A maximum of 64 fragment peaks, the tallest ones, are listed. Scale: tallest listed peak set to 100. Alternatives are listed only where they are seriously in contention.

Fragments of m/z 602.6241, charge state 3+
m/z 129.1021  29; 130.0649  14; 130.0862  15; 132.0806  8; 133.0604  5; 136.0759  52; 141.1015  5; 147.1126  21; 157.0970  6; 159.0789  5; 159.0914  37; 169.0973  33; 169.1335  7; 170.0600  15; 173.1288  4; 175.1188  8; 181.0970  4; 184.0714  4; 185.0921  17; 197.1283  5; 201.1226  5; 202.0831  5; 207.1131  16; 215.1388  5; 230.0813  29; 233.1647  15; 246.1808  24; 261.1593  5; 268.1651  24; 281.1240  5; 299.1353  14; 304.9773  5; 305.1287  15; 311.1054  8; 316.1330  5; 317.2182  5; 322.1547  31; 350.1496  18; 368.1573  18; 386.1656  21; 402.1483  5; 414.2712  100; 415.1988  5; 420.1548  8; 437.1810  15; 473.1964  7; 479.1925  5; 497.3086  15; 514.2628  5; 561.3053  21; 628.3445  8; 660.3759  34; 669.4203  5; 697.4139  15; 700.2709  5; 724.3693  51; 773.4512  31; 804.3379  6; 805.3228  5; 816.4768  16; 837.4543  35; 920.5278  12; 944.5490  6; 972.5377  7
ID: WYSPSNSFIYM[Oxidation]PAVK
Confidence: secure, 99%
Mods: oxidation on M11
Mass error: +0.6 ppm
Share of listed intensity explained: 70%
Cleavages seen: 9 of 14
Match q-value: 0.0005
Source protein: Alpha-2-macroglobulin (DPMN_107739, A0A9D4K7I7)
Residues: 486-500
Taxon: Dreissena polymorpha
Neutral mass: 1804.850 Da
Residues the ladder does not order: W1-Y2, P4-F8
Fragment ions: y1-H2O = 129.1021 | y1-NH3 = 130.0862 | imm Y = 136.0759 | int PA-CO = 141.1015 | y1 = 147.1126 | int SP-CO = 157.0970 | imm W = 159.0914 | int PA = 169.0973 | int SN-H2O = 184.0714 | int SP = 185.0921 | int SN = 202.0831 | int FI-CO = 233.1647 | y2 = 246.1808 | int FI = 261.1593 | int PAV = 268.1651 | int PSN-H2O = 281.1240 | int PSN = 299.1353 | int YM[Oxidation] = 311.1054 | int M[Oxidation]PA = 316.1330 | y3 = 317.2182 | a2 = 322.1547 | b2 = 350.1496 | int SPSN = 386.1656 | y4 = 414.2712 | int M[Oxidation]PAV = 415.1988 | b3 = 437.1810 | int YM[Oxidation]PA = 479.1925 | y5-CH4SO = 497.3086 | y5 = 561.3053 | y6 = 724.3693 | y7-CH4SO = 773.4512 | b7-H2O = 804.3379 | y7 = 837.4543 | y8-CH4SO = 920.5278

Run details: Organism of origin: Dreissena polymorpha. Cleavage enzyme: trypsin. Mass spectrometer used: Q Exactive HF.